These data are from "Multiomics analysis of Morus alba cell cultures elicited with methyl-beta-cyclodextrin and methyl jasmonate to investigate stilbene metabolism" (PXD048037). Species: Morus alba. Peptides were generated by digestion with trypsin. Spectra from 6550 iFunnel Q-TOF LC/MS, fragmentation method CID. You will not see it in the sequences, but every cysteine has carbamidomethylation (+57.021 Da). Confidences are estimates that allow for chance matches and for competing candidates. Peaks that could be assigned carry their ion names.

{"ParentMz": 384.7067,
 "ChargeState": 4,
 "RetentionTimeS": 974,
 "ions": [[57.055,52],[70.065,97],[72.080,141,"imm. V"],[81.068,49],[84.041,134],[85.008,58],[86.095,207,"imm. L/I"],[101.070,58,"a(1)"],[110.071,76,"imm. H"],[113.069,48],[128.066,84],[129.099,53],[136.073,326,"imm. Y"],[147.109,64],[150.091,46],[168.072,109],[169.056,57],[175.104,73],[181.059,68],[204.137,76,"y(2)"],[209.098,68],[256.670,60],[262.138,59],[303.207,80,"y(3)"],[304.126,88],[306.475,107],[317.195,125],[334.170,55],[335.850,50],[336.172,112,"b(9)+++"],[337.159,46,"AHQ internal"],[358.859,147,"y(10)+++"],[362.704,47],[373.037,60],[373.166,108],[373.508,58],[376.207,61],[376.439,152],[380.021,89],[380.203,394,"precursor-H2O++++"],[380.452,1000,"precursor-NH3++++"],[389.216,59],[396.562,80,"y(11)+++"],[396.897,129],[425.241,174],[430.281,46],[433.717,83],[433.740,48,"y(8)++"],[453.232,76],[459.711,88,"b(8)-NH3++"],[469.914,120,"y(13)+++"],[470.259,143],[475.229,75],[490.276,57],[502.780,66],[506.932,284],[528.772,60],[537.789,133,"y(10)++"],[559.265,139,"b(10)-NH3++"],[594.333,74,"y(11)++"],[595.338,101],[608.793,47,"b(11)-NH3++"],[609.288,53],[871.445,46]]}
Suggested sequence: QGYIAHQHAQVVGK
Probability: 0.80
Observed mass: 1534.798 Da